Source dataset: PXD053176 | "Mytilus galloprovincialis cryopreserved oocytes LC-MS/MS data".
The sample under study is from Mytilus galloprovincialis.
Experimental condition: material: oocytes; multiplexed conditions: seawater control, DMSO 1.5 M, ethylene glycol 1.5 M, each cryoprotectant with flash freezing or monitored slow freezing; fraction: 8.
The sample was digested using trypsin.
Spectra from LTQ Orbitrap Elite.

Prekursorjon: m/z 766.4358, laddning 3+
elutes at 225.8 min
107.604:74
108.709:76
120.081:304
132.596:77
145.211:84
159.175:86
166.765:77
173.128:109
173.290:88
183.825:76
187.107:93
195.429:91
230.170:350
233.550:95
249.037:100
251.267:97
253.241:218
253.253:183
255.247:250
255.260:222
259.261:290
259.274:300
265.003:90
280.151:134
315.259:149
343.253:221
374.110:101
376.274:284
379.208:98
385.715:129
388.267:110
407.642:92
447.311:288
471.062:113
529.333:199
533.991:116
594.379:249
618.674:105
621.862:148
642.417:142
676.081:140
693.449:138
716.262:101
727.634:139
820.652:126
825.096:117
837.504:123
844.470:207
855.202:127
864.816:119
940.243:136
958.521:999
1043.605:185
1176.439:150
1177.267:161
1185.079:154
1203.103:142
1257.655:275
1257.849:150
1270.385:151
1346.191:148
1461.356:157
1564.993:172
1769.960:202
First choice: (tmt)-IWISN(deam)GGIADVFTVFAK(tmt), probability 98%
PTMs: a TMT 6/10/11-plex tag on the N-terminus, deamidation on N5 and a TMT 6/10/11-plex tag on K17 | Chemical formula: C104[13C]8H171N21[15N]2O28 | Monoisotopic mass: 2296.2873 Da | Matched intensity: 36% | Cleavages seen: 10 of 16 | Source protein: Acyl-CoA dehydrogenase family member 9 (MGAL_10B005387, A0A8B6GUY1) | Position in protein: 240-256 | Measured neutral mass: 2296.286 Da | Order taken from the database: S4-N5, I8-D10, V11-T13
Peak labels: 120.081 is immonium F, 230.170 is intact tag, 315.259 is a1, 343.253 is b1, 376.274 is y1, 447.311 is y2, 529.333 is b2, 594.379 is y3, 642.417 is b3, 693.449 is y4, 844.470 is b5, 958.521 is b7, 1257.655 is b10